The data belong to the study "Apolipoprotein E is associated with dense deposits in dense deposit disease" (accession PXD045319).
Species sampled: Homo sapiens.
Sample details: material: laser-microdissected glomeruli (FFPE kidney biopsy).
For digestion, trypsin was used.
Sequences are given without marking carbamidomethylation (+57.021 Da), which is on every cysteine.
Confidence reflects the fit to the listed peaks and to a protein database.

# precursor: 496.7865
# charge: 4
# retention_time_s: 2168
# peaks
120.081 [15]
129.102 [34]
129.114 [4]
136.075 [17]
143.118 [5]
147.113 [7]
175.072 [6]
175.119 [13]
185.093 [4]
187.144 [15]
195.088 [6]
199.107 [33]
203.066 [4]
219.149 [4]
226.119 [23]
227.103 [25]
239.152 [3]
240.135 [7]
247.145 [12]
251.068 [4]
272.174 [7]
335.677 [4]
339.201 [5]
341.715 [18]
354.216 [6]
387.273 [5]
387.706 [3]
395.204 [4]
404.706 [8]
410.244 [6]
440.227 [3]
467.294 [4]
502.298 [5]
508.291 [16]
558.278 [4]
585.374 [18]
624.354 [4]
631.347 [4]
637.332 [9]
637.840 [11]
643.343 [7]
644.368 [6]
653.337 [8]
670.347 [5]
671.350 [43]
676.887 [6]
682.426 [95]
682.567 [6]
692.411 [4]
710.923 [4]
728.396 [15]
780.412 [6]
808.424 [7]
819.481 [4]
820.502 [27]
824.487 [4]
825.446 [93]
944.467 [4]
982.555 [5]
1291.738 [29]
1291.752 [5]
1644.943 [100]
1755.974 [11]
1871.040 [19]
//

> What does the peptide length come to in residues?
Peptide length = 17 residues.

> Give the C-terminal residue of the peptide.
Arginine, written R.

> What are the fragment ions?
129.114 is immonium R, 175.119 is y1, 339.201 is int. PQL, 354.216 is int. PQK, 387.273 is y3, 502.298 is y4, 624.354 is y16³⁺, 631.347 is y5, 692.411 is int. PQKPQL, 728.396 is y6, 808.424 is y7-NH3, 825.446 is y7, 1291.738 is y11, 1644.943 is y14, 1755.974 is y15-H2O, 1871.040 is y16

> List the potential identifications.
1) IPEPQKPQLKPPEDIVR 99%
Likely co-fragmented peptide: HGSIIYHPSLLPR/3 at m/z 497.28, with 195.088 is b2, 272.174 is y2, 395.204 is b4, 508.291 is b5, 585.374 is y5, 671.350 is b6, 682.426 is y6, 819.481 is y7